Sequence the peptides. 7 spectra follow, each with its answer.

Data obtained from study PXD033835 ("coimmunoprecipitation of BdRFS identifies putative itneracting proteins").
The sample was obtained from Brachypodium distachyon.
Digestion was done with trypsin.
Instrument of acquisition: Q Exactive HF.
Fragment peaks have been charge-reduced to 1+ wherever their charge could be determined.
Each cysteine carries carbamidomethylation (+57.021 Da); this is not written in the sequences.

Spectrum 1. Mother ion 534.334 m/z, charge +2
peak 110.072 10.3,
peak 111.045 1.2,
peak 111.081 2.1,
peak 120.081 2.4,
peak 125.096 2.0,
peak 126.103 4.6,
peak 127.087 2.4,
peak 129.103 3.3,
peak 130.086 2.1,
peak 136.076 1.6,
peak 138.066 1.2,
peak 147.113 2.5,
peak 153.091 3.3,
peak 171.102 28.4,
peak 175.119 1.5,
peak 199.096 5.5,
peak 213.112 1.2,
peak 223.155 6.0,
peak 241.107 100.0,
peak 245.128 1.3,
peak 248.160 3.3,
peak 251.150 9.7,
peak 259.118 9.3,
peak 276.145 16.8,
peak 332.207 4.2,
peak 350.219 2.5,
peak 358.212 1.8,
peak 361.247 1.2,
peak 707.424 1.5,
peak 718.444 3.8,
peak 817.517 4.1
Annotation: 110.07 (imm. H), 120.08 (imm. F), 129.10 (y1-H2O), 130.09 (y1-NH3), 147.11 (y1), 223.16 (a2), 248.16 (y2), 251.15 (b2), 332.21 (b3-H2O), 350.22 (b3), 358.21 (internal PFL), 361.25 (y3), 707.42 (b6), 718.44 (y6), 817.52 (y7)
Best candidate: HLVPFLLTK
Conf.: 99%
Order not shown by the fragments: H1-L2, P4-L6

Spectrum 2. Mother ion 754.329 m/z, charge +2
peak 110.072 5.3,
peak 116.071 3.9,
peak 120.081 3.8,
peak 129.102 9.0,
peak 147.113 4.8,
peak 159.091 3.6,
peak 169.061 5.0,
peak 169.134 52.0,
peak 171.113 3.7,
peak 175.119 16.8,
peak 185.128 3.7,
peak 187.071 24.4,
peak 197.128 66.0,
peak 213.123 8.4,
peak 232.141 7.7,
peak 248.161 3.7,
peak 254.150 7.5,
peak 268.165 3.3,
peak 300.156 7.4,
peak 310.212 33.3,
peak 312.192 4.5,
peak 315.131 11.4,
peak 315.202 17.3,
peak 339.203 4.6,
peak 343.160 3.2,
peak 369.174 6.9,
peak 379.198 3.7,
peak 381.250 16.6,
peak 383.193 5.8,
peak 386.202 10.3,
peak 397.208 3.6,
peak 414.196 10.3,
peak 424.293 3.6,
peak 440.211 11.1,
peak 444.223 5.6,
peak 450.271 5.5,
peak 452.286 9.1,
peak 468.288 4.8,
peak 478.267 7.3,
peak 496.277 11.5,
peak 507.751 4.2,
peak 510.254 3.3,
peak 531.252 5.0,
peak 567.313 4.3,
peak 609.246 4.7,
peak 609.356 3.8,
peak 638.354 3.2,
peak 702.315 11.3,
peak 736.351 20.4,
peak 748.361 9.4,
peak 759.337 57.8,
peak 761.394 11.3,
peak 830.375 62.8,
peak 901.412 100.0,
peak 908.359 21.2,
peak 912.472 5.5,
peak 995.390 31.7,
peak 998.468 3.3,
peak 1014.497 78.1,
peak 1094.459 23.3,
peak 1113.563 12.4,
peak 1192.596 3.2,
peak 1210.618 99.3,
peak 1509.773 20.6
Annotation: 175.12 (y1), 232.14 (y2), 315.13 (b4), 386.20 (a5), 414.20 (b5), 609.25 (y5), 908.36 (y8), 995.39 (y9), 1094.46 (y10)
Best candidate: AGADVVSPSDMMDGR
Conf.: 90%
Order not shown by the fragments: A1-D4, P8-D10, M11-D13

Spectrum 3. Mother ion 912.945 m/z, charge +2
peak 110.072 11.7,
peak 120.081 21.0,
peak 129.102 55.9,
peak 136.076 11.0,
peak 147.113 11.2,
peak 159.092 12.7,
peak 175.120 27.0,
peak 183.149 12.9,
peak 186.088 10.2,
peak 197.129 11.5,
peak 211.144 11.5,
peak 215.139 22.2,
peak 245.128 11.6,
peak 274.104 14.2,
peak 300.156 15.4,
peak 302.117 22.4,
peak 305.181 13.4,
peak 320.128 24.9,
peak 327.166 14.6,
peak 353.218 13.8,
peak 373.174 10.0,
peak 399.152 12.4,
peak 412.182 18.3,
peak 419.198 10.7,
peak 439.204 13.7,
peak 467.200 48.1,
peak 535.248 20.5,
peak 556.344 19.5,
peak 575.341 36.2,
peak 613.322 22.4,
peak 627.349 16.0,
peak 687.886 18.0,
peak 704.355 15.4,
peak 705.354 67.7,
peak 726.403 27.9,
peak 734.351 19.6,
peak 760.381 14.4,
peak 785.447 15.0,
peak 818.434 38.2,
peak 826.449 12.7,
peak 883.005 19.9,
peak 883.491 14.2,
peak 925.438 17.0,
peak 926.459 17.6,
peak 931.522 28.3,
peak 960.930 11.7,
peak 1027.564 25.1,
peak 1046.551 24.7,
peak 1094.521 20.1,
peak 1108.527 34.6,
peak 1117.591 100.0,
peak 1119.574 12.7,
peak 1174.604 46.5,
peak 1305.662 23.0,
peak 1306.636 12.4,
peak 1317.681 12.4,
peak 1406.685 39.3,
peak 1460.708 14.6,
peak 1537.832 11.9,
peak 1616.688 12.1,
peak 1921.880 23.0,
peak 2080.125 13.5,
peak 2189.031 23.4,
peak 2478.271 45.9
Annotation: 175.12 (y1), 302.12 (b3-H2O), 320.13 (b3), 373.17 (internal GLDS), 419.20 (b4), 535.25 (y5), 705.35 (y7), 818.43 (y8), 931.52 (y9), 1046.55 (y10), 1174.60 (y11), 1305.66 (y12), 1406.69 (y13)
Best candidate: TSMVTMQDILGLDSSAR
Conf.: 99%
Order not shown by the fragments: T1-M3, G11-L12, D13-A16

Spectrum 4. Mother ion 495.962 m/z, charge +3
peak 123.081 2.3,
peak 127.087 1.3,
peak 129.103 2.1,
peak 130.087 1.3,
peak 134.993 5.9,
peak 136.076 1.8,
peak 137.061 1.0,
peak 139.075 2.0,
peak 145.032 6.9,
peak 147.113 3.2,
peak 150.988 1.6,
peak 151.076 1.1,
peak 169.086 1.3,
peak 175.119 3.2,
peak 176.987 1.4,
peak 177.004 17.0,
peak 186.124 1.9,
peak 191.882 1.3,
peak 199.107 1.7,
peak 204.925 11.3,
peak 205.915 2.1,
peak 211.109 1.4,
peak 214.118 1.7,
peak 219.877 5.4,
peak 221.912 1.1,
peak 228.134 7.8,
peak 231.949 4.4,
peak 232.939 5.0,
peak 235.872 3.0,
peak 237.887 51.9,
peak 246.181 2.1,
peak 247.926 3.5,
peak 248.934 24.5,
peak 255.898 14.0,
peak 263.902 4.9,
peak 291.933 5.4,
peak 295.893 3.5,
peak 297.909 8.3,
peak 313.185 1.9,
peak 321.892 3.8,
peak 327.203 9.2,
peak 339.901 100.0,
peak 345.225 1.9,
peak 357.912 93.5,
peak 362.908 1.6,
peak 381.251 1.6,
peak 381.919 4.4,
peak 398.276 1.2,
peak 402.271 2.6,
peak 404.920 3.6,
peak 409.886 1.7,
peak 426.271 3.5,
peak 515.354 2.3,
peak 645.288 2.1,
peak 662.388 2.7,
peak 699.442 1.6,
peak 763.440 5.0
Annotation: 129.10 (y1-H2O), 130.09 (y1-NH3), 147.11 (y1), 211.11 (b2-NH3), 228.13 (b2), 246.18 (y2), 327.20 (b3), 398.28 (a4), 402.27 (y4), 426.27 (b4), 515.35 (y5), 662.39 (y6), 699.44 (y7-CH4SO), 763.44 (y7)
Best candidate: LNVVPTVTM[Oxidation]LGVVK
Conf.: 90%
Order not shown by the fragments: L1-N2, P5-V7, G11-V12

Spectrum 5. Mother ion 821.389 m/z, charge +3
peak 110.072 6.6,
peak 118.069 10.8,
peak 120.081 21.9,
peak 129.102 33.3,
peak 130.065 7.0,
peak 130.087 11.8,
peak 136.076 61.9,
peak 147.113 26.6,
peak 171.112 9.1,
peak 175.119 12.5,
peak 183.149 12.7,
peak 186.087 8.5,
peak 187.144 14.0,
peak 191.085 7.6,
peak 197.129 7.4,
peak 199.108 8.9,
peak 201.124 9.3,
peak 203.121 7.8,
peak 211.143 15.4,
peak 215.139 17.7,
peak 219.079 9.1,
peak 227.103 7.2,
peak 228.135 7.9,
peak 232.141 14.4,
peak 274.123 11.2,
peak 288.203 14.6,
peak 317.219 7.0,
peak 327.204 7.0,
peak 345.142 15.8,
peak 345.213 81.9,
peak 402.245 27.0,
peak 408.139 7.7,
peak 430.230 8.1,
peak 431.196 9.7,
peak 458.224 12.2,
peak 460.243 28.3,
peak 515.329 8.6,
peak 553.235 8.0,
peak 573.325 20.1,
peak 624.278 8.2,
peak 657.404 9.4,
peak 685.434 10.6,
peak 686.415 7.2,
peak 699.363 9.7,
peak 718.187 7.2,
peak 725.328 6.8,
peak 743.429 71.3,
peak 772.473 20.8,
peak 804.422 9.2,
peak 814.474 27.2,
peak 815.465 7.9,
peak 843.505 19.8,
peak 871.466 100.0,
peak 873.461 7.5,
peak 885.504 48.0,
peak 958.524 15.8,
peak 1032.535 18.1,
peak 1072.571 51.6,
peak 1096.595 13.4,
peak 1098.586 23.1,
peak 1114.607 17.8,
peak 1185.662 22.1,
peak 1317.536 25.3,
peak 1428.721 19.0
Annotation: 120.08 (imm. F), 129.10 (y1-H2O), 130.09 (y1-NH3), 136.08 (imm. Y), 147.11 (y1), 171.11 (internal GI), 186.09 (internal NA), 191.09 (internal M[Oxidation]A-CO), 199.11 (internal PT), 219.08 (internal M[Oxidation]A), 327.20 (y3-H2O), 345.21 (y3), 408.14 (internal YED), 460.24 (y4), 553.24 (b5), 573.33 (y5), 624.28 (b6), 686.42 (y6), 725.33 (b7), 743.43 (y7), 814.47 (y8), 885.50 (y9), 1032.54 (y10), 1317.54 (b12)
Best candidate: FGYNAATGQYEDLM[Oxidation]AAGIIDPTK
Conf.: 99%
Order not shown by the fragments: F1-A5, G8-D12, P21-T22

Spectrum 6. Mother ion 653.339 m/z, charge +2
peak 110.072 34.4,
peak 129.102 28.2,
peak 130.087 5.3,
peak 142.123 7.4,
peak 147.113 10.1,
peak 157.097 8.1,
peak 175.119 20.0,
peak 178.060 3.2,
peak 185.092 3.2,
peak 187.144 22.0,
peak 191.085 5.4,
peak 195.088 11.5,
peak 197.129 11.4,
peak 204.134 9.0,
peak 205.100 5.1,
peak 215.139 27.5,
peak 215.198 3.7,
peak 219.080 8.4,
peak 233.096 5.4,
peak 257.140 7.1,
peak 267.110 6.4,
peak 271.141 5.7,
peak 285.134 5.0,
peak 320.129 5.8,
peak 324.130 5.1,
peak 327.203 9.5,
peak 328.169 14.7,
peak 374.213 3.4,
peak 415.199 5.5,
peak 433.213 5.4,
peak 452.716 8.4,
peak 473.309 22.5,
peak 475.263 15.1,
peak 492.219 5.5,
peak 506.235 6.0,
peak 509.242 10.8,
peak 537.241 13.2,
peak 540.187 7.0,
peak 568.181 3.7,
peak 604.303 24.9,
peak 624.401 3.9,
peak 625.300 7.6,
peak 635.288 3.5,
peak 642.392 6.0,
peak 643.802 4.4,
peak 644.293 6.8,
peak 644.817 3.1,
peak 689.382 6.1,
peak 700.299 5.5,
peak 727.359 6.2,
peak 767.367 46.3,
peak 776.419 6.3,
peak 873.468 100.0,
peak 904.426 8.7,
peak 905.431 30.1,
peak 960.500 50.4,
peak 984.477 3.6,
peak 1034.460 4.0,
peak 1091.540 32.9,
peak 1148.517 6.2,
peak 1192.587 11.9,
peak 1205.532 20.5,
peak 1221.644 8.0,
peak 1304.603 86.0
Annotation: 129.10 (y1-H2O), 130.09 (y1-NH3), 147.11 (y1), 187.14 (a2), 197.13 (b2-H2O), 215.14 (b2), 320.13 (internal TMS), 327.20 (internal PTK), 328.17 (b3-H2O), 415.20 (b4-H2O), 433.21 (b4), 473.31 (y4), 689.38 (y6), 776.42 (y7), 873.47 (y8), 960.50 (y9), 1091.54 (y10), 1192.59 (y11)
Best candidate: LTMSPSSEPTKK
Conf.: 99%
Order not shown by the fragments: S7-E8, P9-K11

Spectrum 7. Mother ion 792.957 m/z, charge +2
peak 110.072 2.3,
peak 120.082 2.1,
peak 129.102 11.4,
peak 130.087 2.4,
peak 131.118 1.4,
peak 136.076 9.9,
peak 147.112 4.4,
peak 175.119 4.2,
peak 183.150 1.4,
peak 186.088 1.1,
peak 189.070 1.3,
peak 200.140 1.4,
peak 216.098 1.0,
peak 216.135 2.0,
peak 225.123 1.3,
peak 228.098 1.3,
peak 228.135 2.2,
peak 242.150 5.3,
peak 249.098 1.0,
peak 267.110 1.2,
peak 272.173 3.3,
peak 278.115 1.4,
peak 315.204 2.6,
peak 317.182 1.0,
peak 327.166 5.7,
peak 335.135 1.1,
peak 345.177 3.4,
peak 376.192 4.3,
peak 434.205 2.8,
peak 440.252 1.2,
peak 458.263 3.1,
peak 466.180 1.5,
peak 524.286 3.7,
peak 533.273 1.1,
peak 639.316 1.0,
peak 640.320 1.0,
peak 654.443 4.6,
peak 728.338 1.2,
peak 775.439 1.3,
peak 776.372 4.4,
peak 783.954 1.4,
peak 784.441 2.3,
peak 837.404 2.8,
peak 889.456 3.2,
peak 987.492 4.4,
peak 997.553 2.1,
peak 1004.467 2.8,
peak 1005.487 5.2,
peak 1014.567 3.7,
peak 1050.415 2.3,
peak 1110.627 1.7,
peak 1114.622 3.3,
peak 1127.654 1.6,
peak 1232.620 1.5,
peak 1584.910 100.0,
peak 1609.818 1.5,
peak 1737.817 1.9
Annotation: 175.12 (y1), 228.10 (b3-H2O), 272.17 (y2), 317.18 (a4), 327.17 (b4-H2O), 345.18 (b4), 440.25 (b5-H2O), 458.26 (b5), 654.44 (y5), 783.95 (p-H2O²⁺), 784.44 (p-NH3²⁺), 997.55 (y9-NH3), 1014.57 (y9), 1110.63 (y10-NH3), 1127.65 (y10), 1584.91 (p)
Best candidate: ASSVIISGTDIIRPR
Conf.: 90%
Order not shown by the fragments: A1-V4, S7-D10, I11-R13